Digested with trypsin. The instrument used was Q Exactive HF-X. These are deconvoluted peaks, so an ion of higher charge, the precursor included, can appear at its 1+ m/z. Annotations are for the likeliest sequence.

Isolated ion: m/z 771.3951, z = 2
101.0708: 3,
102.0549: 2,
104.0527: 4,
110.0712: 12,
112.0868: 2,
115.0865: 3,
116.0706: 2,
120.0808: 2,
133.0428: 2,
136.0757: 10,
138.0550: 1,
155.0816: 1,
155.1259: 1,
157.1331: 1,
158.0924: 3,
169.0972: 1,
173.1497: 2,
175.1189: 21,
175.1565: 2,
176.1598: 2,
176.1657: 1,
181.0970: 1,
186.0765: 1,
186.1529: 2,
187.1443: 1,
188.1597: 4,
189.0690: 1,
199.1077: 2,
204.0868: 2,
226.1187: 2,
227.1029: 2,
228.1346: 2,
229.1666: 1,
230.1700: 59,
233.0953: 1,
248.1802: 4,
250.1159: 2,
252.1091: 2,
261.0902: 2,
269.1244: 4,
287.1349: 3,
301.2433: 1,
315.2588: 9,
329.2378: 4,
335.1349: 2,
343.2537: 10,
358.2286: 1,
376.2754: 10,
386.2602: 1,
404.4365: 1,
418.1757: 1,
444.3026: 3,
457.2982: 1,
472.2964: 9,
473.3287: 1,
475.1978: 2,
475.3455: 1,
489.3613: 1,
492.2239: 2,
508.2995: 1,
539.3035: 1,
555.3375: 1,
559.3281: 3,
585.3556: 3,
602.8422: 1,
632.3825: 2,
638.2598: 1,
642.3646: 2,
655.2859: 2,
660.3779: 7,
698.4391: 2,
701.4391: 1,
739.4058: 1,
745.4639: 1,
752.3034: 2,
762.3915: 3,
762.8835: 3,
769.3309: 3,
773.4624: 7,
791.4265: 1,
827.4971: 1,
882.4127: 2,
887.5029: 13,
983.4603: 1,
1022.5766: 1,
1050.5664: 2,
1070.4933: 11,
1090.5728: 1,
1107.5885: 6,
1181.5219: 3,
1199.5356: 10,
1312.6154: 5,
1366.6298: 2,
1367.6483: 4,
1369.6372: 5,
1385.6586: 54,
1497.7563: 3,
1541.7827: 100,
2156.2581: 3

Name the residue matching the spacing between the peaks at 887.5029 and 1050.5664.
Between the peaks lies a gap of 163.0635, matching tyrosine (Y), for which the residue mass is 163.0633.

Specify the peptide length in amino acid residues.
11 residues.

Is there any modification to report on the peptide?
Yes, it is modified: a TMT 6/10/11-plex tag on the N-terminus.

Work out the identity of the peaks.
175.1189  y1+ +R
492.2239  y4+ +GME
655.2859  y5+ +Y
769.3309  y6+ +N
882.4127  y7+ +L
983.4603  y8+ +T
1070.4933  y9+ +S
1199.5356  y10+ +E
343.2537  b1+ +(tmt)-L
472.2964  b2+ +E
559.3281  b3+ +S
660.3779  b4+ +T
773.4624  b5+ +L
887.5029  b6+ +N
1050.5664  b7+ +Y
1107.5885  b8+ +G
158.0924  y1-NH3+
287.1349  y2-NH3+
418.1757  y3-NH3+
475.1978  y4-NH3+
638.2598  y5-NH3+
752.3034  y6-NH3+
1181.5219  y10-H2O+
642.3646  b4-H2O+
315.2588  a1+
444.3026  a2+
632.3825  a4+
745.4639  a5+
1022.5766  a7+
762.3915  p-H2O++
762.8835  p-NH3++
1541.7827  p+
335.1349  int NYG
102.0549  imm E
104.0527  imm M
112.0868  imm R-NH3
136.0757  imm Y
230.1700  tag ion

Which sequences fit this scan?
(tmt)-LESTLNYGMER
ID confidence: 0.99

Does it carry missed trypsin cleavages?
None were missed.

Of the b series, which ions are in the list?
b1, b2, b3, b4, b5, b6, b7 and b8.

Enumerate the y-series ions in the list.
y1, y4, y5, y6, y7, y8, y9 and y10.